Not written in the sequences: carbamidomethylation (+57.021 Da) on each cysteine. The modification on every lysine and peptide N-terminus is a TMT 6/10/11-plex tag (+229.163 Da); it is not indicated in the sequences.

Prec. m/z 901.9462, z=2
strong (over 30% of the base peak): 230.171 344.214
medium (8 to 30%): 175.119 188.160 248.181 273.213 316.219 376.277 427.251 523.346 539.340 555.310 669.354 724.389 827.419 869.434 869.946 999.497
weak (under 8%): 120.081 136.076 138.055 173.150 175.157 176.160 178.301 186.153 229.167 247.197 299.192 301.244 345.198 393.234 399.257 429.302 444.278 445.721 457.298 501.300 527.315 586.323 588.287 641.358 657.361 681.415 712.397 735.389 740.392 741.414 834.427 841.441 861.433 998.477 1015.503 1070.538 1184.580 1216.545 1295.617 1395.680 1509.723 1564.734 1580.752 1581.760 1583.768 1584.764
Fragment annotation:
230.171 → whole tag
344.214 → b1
376.277 → y1
316.219 → a1
724.389 → y3-NH3
869.946 → prec-CH4SO(2+)
669.354 → b4-CH4SO
523.346 → y2
555.310 → b3-CH4SO
869.434 → b6-CH4SO
427.251 → b2-CH4SO
999.497 → y5
998.477 → b7-CH4SO
740.392 → b5-CH4SO
741.414 → y3
1070.538 → y6
1184.580 → y7
1216.545 → b8-CH4SO
1395.680 → y9-CH4SO
1295.617 → y8-NH3
120.081 → F immonium
Sequences that fit: {"NM[Oxidation]QNAEEW[Dioxidation]FK": "fairly high, 90%"}
Error: +3.8 ppm
Matched intensity: 59%
Bonds covered: 7 of 9
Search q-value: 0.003
Species: Mus musculus
Residues the ladder does not order: M2-Q3

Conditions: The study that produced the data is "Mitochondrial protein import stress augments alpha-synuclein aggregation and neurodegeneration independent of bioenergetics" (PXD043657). This sample is of Mus musculus origin. Recorded for this sample: material: spinal cord, Triton X-100 insoluble fraction; extract: 0.5% Triton X-100 insoluble fraction. The peptides result from digestion with trypsin. The instrument was Orbitrap Fusion Lumos.